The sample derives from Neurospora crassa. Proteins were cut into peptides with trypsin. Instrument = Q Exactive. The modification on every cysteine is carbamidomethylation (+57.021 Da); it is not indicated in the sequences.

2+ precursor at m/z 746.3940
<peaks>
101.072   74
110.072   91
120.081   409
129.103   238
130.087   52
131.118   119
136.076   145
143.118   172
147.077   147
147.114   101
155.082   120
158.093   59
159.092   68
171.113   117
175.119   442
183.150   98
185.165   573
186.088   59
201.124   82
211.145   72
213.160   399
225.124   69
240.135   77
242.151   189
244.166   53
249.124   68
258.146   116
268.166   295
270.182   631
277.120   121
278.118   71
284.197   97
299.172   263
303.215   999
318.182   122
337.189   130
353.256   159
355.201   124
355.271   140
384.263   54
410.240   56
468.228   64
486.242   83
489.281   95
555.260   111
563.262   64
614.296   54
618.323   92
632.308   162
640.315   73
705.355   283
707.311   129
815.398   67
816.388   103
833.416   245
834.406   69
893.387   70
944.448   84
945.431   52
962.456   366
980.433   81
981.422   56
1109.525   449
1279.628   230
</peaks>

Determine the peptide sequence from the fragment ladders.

In neutral form, the 2+ precursor at m/z 746.3940 has a mass of 1490.773 Da.

Reading the y ions from the C-terminus, with water plus a proton (19.018) as the start:
y1 175.119: +156.101 = R
y2 303.215: +128.096 = K
y ion 489.281: +186.066 = a gap that fits W, or A + D, or E + G (order open)
y ion 618.323: +129.042 = E
y ion 705.355: +87.032 = S
y ion 833.416: +128.061 = Q
y ion 962.456: +129.040 = E
y ion 1109.525: +147.069 = F
y ion 1279.628: +170.103 = a gap that fits A + V, or G + L/I (order open)
Spacing between the final y ion and MH+: 212.15 = a gap that fits L/I + V (order open)

With a proton (1.007) as the starting point, the b ladder from the N-terminus reads:
b2 213.160: +212.153 = a gap that fits L/I + V (order open)
b3 270.182: +57.022 = G

Between the cleavages of b 270.182 and y 1109.525, by the precursor mass: 113.08 = L/I

Combined: {212.153}GLFEQSE{186.066}KR. These steps give only the mass of each gap. L = Leu or Ile.

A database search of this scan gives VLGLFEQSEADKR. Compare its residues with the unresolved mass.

Gap 212.153 -> VL (212.152)
Gap 186.066 -> AD (186.064)
Its calculated mass is 1490.773 Da, and the precursor gives 1490.773.

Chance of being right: 0.99
Peaks accounted for: 101.072 Q immonium, 120.081 F immonium, 143.118 internal LG-CO, 158.093 y1-NH3, 171.113 internal LG, 175.119 y1, 185.165 a2, 213.160 b2, 249.124 internal FE-CO, 270.182 b3, 277.120 internal FE, 284.197 internal LGL, 303.215 y2, 318.182 internal GLF, 489.281 y4, 555.260 y9++, 618.323 y5, 640.315 y11++, 705.355 y6, 815.398 y7-H2O, 816.388 y7-NH3, 833.416 y7, 944.448 y8-H2O, 945.431 y8-NH3, 962.456 y8, 1109.525 y9, 1279.628 y11